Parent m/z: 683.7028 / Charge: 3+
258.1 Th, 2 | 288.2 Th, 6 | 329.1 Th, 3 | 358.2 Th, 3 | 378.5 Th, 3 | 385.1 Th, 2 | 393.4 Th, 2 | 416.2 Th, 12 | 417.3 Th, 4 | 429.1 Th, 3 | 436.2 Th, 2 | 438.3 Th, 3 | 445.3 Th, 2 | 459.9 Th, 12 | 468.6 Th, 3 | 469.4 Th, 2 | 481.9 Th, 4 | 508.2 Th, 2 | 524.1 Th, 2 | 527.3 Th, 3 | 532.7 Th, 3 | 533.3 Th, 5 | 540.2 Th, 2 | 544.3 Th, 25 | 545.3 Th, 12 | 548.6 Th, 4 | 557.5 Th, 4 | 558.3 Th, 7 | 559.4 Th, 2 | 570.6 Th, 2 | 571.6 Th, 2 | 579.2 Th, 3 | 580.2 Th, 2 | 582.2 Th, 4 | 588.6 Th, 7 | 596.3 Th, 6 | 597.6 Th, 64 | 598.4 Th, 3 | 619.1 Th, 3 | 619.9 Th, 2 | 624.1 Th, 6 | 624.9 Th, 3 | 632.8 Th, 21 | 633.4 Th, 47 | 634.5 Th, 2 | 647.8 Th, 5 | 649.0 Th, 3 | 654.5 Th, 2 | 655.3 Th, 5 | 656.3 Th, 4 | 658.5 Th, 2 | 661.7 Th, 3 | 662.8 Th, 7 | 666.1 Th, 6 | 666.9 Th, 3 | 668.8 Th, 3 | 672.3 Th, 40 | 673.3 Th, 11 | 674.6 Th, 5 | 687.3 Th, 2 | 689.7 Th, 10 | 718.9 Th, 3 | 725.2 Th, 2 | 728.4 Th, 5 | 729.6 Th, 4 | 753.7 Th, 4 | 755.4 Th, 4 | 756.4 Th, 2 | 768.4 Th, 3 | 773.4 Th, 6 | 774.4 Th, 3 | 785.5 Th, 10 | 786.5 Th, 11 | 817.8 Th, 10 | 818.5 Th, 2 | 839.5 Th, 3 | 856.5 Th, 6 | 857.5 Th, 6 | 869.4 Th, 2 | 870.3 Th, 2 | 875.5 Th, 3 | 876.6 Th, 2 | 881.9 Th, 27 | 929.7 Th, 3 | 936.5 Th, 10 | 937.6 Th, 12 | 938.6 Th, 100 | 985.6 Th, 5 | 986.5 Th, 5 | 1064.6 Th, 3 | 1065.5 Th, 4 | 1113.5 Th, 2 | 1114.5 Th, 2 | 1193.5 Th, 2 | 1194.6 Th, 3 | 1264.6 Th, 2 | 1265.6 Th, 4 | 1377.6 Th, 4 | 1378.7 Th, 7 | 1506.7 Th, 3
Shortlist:
- (+229.16)-QSLQSYQEALQQQIR - 99%
PTMs: a TMT 6/10/11-plex tag on the N-terminus; Formula: C85[13C]4H146N25[15N]O29; Mass error: +0.6 ppm; Bonds covered: 12 of 14; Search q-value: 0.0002; Source protein: Centrosome and spindle pole-associated protein 1 (CSPP1, Q1MSJ5); Measured neutral mass: 2048.087 Da; Stretches of unproven order: Q4-S5, I14-R15
Peak annotations: y2 288.2; y3 416.2; y4 544.3; y5 672.3; y6 785.5; y7 856.5; y8 985.6; y9 1113.5; y9^2+ 557.5; b1 358.2; b2 445.3; b3 558.3; b5 773.4; b6 936.5; b7 1064.6; b8^2+ 597.6; b9 1264.6; b9^2+ 632.8; b10^2+ 689.7; b12^2+ 817.8; b13^2+ 881.9; y4-NH3 527.3; y5-NH3 655.3; y6-NH3 768.4; y7-NH3 839.5; b3 M+1 559.4; y5 M+1 673.3; b5 M+1 774.4

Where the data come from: The sample was taken from Homo sapiens. Recorded for this sample: run type: fraction series; strain: Jurkat; material: cells; health: T-cell acute lymphoblastic leukemia cell line; time: 4 hours; tmt channels: vehicle (DMSO) x3, ALV1 1 µM, ALV2 1 µM; fraction: 5. Digestion enzyme: trypsin. MS/MS on Orbitrap Fusion Lumos, fragmentation by CID. Expect fragment mass errors of up to 0.5 m/z.